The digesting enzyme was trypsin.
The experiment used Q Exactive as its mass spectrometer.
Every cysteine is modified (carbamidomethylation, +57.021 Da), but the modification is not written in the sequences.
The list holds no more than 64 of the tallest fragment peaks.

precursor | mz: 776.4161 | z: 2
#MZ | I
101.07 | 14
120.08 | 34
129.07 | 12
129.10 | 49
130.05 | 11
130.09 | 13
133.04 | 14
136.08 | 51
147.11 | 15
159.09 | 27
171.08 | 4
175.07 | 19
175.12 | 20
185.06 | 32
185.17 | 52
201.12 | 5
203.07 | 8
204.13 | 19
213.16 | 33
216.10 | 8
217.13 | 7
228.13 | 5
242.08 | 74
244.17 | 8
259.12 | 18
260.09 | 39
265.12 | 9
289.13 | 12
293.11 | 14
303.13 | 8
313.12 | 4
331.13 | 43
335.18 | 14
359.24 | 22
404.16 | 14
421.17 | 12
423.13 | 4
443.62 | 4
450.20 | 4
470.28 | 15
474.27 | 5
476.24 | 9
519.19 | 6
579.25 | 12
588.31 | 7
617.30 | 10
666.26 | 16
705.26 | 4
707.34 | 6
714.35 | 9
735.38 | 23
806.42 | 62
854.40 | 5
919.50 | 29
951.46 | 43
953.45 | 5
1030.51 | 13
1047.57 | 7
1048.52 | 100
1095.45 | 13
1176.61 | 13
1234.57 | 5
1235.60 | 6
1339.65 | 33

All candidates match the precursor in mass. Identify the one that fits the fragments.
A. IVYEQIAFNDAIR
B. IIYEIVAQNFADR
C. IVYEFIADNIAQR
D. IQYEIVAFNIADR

Pick A, IVYEQIAFNDAIR. A count of matched b and y ions gives 11 for A, 1 for B, 5 for C and 5 for D.

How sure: 0.99
Marked peaks: {"y7": 806.42, "a2": 185.17, "imm Y": 136.08, "imm F": 120.08, "b2": 213.16, "y11": 1339.65, "y8": 919.50, "y6": 735.38, "y3": 359.24, "y1": 175.12, "imm Q": 101.07, "y10": 1176.61, "int(YEQ)": 421.17, "y5": 588.31, "y9": 1047.57, "y4": 474.27}
Looks chimeric with: DSGAVFDCKDWPPFKEDMGK, charge 3, m/z 777.02; its peaks: y1 147.11, b2 203.07, y2 204.13, b3 260.09, b4 331.13, y3 335.18, y4 450.20, y5 579.25, y6 707.34, y7 854.40, y8 951.46, y9 1048.52, b10 1095.45